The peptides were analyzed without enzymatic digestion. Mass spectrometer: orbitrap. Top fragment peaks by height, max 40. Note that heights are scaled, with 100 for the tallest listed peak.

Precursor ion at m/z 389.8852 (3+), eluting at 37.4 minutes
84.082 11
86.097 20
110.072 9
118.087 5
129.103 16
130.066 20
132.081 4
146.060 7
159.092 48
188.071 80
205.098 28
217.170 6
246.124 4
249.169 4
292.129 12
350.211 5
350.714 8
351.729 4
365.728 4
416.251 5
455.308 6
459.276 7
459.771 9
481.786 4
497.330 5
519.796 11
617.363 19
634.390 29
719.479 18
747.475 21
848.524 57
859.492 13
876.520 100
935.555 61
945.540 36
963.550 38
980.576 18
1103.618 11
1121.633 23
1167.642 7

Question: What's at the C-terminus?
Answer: Tryptophan (W)

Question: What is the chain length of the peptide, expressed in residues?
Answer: Peptide length = 9 residues.

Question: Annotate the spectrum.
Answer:
y1+ +W	205.098
y2+ +S	292.129
b4+	497.330
b4++	249.169
b5+ +H	634.390
b6+ +L	747.475
b7+ +E	876.520
b8+ +S	963.550
b5-NH3+	617.363
b6-NH3++	365.728
b7-NH3+	859.492
b8-H2O+	945.540
a6+	719.479
a7+	848.524
a8+	935.555
parent+	1167.642
imm(L/I)	86.097
imm(H)	110.072
imm(W)	159.092

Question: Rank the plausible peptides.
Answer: RALRHLESW (near certain, 99%)

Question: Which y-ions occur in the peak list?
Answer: y1 and y2.